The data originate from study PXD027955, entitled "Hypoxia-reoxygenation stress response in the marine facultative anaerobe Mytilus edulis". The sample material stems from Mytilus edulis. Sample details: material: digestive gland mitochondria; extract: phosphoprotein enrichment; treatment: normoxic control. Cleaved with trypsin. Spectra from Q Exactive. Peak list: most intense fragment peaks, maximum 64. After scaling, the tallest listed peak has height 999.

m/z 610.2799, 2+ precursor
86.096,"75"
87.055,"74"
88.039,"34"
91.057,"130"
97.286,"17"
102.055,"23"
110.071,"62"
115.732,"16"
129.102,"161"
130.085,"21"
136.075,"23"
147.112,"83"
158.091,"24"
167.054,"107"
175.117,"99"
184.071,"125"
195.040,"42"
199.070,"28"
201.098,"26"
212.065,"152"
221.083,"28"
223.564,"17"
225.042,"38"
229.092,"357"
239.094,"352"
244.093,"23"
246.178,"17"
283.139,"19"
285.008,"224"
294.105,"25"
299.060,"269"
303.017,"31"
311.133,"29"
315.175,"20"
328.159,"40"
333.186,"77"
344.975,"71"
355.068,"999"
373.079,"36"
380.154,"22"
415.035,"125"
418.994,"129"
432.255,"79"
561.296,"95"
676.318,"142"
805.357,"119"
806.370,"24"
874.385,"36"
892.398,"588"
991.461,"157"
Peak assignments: y1 +R (175.117), y3 +AS (333.186), y4 +V (432.255), y5 +E (561.296), y6 +D (676.318), y7 +E (805.357), y8 +S (892.398), y9 +V (991.461), b2 +NN (229.092), b3 +V (328.159), y1-17 (158.091), y3-18 (315.175), y8-18 (874.385), b2-17 (212.065), b3-17 (311.133), a1 (87.055), a2 (201.098), imm. D (88.039), imm. E (102.055)
Best match: NNVSEDEVASR (99%)
Mods: none | Explained intensity: 39% | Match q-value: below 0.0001 | Protein match: non-specific serine/threonine protein kinase (MEDL_2396, A0A8S3PSU3) | Position in protein: 728-738